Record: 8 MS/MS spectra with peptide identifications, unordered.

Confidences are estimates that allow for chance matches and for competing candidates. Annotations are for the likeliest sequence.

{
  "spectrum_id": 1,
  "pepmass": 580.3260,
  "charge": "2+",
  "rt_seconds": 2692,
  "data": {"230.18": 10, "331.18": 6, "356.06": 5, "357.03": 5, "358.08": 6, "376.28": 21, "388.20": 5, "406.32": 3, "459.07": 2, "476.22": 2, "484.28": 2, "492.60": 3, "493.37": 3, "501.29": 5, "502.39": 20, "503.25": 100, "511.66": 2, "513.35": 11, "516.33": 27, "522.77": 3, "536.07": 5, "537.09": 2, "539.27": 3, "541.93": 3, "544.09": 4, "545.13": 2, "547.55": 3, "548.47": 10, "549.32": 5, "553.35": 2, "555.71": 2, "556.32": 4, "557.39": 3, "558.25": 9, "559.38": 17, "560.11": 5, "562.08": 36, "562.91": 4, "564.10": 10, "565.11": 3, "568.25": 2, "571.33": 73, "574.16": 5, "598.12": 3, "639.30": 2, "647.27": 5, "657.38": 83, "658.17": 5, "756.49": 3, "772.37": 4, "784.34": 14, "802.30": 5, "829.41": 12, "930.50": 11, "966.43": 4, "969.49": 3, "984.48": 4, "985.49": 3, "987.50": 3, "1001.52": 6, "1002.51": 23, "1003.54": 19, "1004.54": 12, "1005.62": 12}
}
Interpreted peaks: y1 (376.28), y2 (513.35), y4 (657.38), y5 (772.37), y6 (829.41), b1 (331.18), b2 (388.20), b3 (503.25), b5 (647.27), b6 (784.34), y4-H2O (639.30), prec-H2O 2+ (571.33)
Proposed peptide: [+229.1629]-TGDGSHK[+229.1629]
Confidence in the match: almost certain
Other candidates: n/a

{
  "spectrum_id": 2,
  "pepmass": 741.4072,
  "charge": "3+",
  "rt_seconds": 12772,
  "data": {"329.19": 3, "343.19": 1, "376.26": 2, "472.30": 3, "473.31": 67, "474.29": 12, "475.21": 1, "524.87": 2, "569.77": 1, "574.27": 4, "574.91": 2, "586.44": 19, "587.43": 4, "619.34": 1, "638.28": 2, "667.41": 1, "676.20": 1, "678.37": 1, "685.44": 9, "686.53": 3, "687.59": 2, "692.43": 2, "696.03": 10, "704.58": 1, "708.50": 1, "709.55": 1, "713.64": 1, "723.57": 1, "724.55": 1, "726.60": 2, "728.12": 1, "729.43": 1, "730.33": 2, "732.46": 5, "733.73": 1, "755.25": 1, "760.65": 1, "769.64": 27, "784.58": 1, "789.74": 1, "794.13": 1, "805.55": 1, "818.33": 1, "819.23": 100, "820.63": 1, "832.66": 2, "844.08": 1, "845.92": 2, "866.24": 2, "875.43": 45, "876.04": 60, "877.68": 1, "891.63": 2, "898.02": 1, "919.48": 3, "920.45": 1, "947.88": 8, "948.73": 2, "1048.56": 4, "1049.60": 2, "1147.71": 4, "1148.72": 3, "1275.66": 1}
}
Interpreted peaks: y2 (473.31), y3 (586.44), y4 (685.44), y5 (832.66), b6 (919.48), b7 (1048.56), b7 2+ (524.87), b8 (1147.71), b8 2+ (574.27), b10 2+ (696.03), b11 2+ (769.64), b12 2+ (819.23), b13 2+ (875.43), y2 13C (474.29), y3 13C (587.43), y4 13C (686.53), b6 13C (920.45), b7 13C (1049.60), b8 13C (1148.72)
Proposed peptide: [+229.1629]-ITSC[+57.0215]DIEVQDFVIPK[+229.1629]
Confidence in the match: almost certain
Other candidates: n/a

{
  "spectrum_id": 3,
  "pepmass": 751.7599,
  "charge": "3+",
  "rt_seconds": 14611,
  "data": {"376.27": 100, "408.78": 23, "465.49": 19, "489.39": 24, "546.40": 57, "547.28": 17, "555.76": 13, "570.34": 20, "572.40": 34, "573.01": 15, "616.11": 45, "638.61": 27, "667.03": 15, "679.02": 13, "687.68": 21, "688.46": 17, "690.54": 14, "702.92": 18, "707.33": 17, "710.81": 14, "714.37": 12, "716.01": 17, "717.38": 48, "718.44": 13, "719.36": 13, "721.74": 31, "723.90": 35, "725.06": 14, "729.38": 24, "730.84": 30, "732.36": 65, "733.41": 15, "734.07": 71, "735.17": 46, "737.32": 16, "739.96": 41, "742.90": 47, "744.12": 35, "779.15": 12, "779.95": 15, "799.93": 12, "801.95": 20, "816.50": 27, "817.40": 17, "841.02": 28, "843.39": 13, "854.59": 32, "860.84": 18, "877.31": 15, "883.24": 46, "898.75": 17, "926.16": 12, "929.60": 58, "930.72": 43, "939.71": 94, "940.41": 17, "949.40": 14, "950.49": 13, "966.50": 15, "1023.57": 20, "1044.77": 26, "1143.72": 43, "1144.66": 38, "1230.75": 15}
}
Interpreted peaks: y1 (376.27), y2 (489.39), y3 (546.40), y4 (732.36), y6 (966.50), y7 (1023.57), y8 2+ (555.76), y11 2+ (719.36), b3 (570.34), b4 (717.38), b5 (816.50), b6 (929.60), b7 (1044.77), b8 (1143.72), b8 2+ (572.40), b9 (1230.75), b9 2+ (616.11), b13 2+ (854.59), b14 2+ (883.24), b15 2+ (939.71), b11-H2O 2+ (679.02), y3 13C (547.28), b4 13C (718.44), y4 13C (733.41), b5 13C (817.40), b6 13C (930.72), b8 13C (1144.66)
Proposed peptide: [+229.1629]-NILFVIDVSGSM[+15.9949]WGIK[+229.1629]
Confidence in the match: almost certain
Other candidates: n/a

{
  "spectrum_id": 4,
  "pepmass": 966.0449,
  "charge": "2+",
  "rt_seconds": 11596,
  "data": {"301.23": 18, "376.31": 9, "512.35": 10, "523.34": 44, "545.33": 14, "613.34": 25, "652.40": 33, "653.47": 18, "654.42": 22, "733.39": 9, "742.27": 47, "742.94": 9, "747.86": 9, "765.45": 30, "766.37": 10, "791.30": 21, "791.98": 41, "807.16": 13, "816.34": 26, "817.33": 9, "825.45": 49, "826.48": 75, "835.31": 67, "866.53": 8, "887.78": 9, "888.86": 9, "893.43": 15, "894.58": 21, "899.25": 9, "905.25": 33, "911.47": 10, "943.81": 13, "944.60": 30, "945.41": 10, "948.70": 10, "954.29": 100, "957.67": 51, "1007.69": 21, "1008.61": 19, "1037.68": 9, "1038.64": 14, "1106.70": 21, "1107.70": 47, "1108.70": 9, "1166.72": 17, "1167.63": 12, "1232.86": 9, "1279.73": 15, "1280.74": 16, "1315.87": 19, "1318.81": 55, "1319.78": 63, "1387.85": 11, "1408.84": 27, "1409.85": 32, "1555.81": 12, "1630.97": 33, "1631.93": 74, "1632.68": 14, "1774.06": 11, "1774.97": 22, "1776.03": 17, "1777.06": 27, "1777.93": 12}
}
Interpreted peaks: y1 (376.31), y2 (523.34), y3 (652.40), y4 (765.45), y5 (894.58), y6 (1007.69), y7 (1106.70), y9 (1318.81), y12 (1630.97), b1 (301.23), b3 (512.35), b4 (613.34), b6 (825.45), b8 (1037.68), b9 (1166.72), b10 (1279.73), b11 (1408.84), b12 (1555.81), y12-H2O 2+ (807.16), y3 13C (653.47), y4 13C (766.37), b9 13C (1167.63)
Proposed peptide: [+229.1629]-APNTPDVLEIEFK[+229.1629]
Confidence in the match: almost certain
Other candidates: n/a

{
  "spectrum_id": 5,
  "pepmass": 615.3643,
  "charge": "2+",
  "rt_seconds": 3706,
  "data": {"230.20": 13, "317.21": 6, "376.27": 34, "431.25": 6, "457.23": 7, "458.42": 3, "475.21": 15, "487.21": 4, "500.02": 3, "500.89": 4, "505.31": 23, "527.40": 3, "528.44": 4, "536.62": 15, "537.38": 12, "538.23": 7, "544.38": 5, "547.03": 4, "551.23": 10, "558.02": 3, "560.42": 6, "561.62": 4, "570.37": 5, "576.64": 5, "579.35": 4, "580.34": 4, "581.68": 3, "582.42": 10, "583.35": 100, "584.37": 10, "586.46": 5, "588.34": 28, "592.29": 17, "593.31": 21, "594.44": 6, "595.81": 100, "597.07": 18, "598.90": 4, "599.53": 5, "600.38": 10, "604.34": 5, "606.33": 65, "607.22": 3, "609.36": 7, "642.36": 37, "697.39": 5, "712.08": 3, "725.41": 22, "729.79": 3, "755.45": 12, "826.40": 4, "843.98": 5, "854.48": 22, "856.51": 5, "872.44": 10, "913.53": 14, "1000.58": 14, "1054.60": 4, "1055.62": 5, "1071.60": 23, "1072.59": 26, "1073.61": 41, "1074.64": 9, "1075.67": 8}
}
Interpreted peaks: y1 (376.27), y2 (505.31), y3 (642.36), y4 (755.45), y5 (856.51), y6 (913.53), b1 (317.21), b3 (475.21), b4 (588.34), b5 (725.41), b6 (854.48), y2-H2O (487.21), b4-H2O (570.37), a5 (697.39), prec-H2O 2+ (606.33)
Proposed peptide: [+229.1629]-SGTIHEK[+229.1629]
Confidence in the match: almost certain
Other candidates: n/a

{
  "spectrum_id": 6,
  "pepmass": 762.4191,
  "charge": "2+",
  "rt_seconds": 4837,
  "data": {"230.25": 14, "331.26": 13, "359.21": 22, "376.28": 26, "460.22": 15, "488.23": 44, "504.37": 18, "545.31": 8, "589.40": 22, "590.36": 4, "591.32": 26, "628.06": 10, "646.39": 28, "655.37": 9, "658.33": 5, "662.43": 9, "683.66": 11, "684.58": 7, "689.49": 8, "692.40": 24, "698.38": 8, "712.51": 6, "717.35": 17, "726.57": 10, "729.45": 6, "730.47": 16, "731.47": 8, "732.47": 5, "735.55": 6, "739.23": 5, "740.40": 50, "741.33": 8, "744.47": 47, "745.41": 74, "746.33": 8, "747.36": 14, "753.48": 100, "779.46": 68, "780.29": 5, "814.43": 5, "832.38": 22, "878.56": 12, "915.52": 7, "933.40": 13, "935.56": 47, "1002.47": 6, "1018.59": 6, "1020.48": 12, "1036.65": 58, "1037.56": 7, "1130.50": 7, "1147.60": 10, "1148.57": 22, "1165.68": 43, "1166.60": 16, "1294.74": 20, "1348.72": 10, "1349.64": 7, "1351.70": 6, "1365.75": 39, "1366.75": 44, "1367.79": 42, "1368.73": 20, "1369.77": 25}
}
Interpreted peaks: y1 (376.28), y2 (504.37), y3 (591.32), y4 (692.40), y5 (779.46), y6 (878.56), y7 (935.56), y8 (1036.65), y9 (1165.68), b1 (359.21), b2 (488.23), b3 (589.40), b4 (646.39), b5 (745.41), b6 (832.38), b7 (933.40), b8 (1020.48), b9 (1148.57), y8-H2O (1018.59), y9-H2O (1147.60), b6-H2O (814.43), b7-H2O (915.52), b8-H2O (1002.47), b9-H2O (1130.50), a1 (331.26), a2 (460.22), prec-H2O 2+ (753.48), b3 13C (590.36), b5 13C (746.33), y5 13C (780.29), y8 13C (1037.56), y9 13C (1166.60)
Proposed peptide: [+229.1629]-EETGVSTSQK[+229.1629]
Confidence in the match: almost certain
Other candidates: n/a

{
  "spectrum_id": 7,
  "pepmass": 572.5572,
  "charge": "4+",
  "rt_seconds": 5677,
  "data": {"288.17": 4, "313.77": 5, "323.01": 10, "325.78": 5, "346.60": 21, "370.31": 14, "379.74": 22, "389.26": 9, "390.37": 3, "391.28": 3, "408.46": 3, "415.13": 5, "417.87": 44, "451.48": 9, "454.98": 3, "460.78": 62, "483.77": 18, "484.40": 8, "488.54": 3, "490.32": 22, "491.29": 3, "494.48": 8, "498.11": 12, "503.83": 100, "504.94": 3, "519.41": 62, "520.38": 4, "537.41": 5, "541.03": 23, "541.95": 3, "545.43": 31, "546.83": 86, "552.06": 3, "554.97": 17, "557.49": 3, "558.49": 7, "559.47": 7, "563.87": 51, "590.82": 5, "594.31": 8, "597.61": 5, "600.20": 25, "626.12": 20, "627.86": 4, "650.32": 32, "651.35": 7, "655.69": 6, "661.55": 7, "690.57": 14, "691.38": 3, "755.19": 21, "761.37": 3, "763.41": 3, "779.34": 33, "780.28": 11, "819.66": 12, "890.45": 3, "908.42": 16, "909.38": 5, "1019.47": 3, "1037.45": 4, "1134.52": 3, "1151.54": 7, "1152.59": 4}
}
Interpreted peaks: y2 (288.17), y3 (389.26), y4 (490.32), y5 (650.32), y5 2+ (325.78), y6 (779.34), y7 (908.42), y8 (1037.45), y9 (1151.54), b4 2+ (483.77), b7 3+ (417.87), b8 2+ (690.57), b8 3+ (460.78), b9 2+ (755.19), b9 3+ (503.83), b10 2+ (819.66), b10 3+ (546.83), b11 3+ (600.20), y6-H2O (761.37), y8 2+ or b5 2+ (519.41), b7 2+ or y10 2+ (626.12), y4 13C (491.29), y5 13C (651.35), y6 13C (780.28), y7 13C (909.38), y9 13C (1152.59)
Proposed peptide: [+229.1629]-EK[+229.1629]LHAVNEEEC[+57.0215]TTLR
Confidence in the match: almost certain
Other candidates: n/a

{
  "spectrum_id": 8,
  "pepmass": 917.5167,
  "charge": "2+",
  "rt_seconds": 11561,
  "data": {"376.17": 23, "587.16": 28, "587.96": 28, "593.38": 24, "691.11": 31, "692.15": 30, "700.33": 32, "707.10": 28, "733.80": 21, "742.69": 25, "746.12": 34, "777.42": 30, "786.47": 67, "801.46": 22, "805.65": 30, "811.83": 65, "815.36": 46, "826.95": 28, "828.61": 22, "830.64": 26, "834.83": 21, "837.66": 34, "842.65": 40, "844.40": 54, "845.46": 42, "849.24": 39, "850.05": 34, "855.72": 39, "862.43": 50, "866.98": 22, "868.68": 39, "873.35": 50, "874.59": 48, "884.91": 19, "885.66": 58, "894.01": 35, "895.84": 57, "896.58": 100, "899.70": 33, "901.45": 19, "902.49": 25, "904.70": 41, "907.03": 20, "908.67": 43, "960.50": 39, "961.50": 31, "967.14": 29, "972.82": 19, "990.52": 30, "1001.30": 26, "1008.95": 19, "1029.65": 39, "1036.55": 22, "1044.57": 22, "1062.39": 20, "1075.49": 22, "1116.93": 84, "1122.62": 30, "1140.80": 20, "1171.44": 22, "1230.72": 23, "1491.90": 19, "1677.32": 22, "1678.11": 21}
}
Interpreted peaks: y8 (844.40), y10 (1029.65), y14 (1491.90), b3 (593.38), b5 (805.65), b6 (862.43), b7 (990.52), prec-H2O 2+ (908.67)
Proposed peptide: [+229.1629]-LSYVLGQPGLSLSDR
Confidence in the match: highly likely
Other candidates: n/a

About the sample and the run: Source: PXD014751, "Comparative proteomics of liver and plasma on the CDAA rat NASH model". The sample comes from Rattus norvegicus. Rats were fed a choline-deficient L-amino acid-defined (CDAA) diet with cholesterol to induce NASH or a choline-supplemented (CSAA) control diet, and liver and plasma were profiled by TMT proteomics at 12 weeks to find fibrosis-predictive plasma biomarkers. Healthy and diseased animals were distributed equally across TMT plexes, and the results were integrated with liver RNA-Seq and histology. Experimental condition: strain: Han Wistar (RjHan:WI); time: 12 weeks on diet; diet: CDAA and CSAA animals mixed in one TMT plex. The protein sample was treated with trypsin for digestion. The spectra come from Orbitrap Fusion Lumos, and fragmentation was by CID. Fragments were measured at unit resolution, so match them within 0.5 m/z.